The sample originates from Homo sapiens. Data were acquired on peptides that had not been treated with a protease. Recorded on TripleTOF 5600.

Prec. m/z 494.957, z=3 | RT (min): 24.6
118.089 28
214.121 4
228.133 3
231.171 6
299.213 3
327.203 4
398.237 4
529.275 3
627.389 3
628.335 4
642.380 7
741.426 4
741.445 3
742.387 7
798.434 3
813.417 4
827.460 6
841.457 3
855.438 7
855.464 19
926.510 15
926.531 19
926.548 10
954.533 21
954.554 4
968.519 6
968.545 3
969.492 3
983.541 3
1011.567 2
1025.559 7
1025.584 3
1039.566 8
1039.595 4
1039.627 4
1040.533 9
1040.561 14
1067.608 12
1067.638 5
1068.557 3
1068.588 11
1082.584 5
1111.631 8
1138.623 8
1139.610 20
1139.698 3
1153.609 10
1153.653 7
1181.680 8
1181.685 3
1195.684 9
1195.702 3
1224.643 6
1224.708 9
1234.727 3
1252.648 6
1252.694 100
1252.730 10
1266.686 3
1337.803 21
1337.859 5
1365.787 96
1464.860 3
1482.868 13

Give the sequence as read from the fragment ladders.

A precursor at m/z 494.957 with charge 3+ means a neutral mass of 1481.849 Da.

b series, read from the N-terminus, beginning at a proton (1.007):
b(n) 529.275: +528.268 = a gap that this step does not resolve
b(n) 628.335: +99.060 = V
b(n) 741.426: +113.091 = L/I
b(n) 798.434: +57.008 = G
b(n) 855.464: +57.030 = G
b(n) 954.533: +99.069 = V
b(n) 1067.608: +113.075 = L/I
b(n) 1195.684: +128.076 = tentatively K, or Q, or A + G, order unknown
b(n) 1252.694: +57.010 = G
b(n) 1365.787: +113.093 = L/I
What is left from the last b ion to MH+ less water: 99.06 = V

The steps fix [528.268 Da]VLGGVL[128.076 Da]GLV, where a mass stands for residues that they leave open. Read L as L or I.

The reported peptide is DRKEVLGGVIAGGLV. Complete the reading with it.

528.268 Da is DRKE, whose residues add up to 528.266.
128.076 Da is AG, whose residues add up to 128.059.
Peptide mass: 1481.857 Da (calculated).

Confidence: 0.99
Fragment ions:
  1252.694 b13
  1365.787 b14
  954.533 b9
  855.464 b8
  1067.608 b10
  1195.684 b12
  1224.708 a13
  231.171 y2
  1039.627 a10
  628.335 b5
  327.203 y4-18
  741.426 b6
  228.133 internal-LGG
  529.275 b4
  798.434 b7